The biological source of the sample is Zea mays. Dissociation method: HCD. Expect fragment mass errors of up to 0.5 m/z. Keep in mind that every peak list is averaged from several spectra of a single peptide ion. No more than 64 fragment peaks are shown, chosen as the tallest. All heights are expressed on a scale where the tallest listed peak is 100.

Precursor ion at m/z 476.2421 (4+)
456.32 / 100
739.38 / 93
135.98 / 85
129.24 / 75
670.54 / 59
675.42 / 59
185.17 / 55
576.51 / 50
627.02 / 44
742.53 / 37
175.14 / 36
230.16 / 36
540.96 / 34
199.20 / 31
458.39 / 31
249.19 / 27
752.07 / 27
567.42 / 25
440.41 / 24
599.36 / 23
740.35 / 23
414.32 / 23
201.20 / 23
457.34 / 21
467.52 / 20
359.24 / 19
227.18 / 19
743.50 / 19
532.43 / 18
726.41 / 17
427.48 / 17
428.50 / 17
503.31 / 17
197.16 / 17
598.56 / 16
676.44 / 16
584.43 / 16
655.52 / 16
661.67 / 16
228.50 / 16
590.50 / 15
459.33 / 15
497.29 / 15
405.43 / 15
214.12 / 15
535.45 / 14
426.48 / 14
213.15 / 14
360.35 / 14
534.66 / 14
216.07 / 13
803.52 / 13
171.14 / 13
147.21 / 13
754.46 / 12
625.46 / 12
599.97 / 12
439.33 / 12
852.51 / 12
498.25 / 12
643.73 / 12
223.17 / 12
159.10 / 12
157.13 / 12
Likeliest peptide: ASQLYSTASNHSAKPPSR
Assignment confidence: very strong, 99%
PTMs: none | Elemental formula: C80H128N26O28 | Theoretical neutral mass: 1900.9391 Da | Backbone bonds with an ion: 13 of 17 | Stretches of unproven order: A1-S2, Q3-L4, N10-H11, P16-S17
Ion assignments: 135.98 [Y immonium], 157.13 [y1-H2O], 159.10 [b2], 175.14 [y1], 359.24 [y3], 456.32 [y4], 457.34 [y4+i], 497.29 [y9²⁺], 540.96 [y10²⁺], 576.51 [y11²⁺], 584.43 [y5], 627.02 [y12²⁺], 655.52 [y6], 670.54 [y13²⁺], 742.53 [y7], 743.50 [y7+i], 752.07 [y14²⁺]